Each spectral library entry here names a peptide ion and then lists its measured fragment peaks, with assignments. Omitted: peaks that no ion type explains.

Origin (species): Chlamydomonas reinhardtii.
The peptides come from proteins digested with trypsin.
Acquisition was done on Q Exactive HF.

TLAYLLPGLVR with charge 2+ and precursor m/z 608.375
[136.075,82] <immonium Y>
[175.119,183] <y1>
[187.143,273] <a2>
[215.138,204] <b2>
[235.108,98] <int. AY>
[286.179,153] <b3>
[449.238,204] <b4>
[541.344,645] <y5>
[654.432,469] <y6>
[767.514,752] <y7>
[1001.610,1000] <y9>
Match probability: 99%

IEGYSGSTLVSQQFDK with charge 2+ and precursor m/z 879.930
[129.102,37] <y1-18>
[130.085,19] <y1-17>
[136.076,59] <immonium Y>
[147.113,22] <y1>
[187.071,32] <int. EG>
[215.139,73] <a2>
[243.134,127] <b2>
[300.156,142] <b3>
[409.211,78] <y3>
[520.244,137] <y4-17>
[537.267,200] <y4>
[648.299,198] <y5-17>
[752.355,1000] <y6>
[851.429,330] <y7>
Match probability: 99%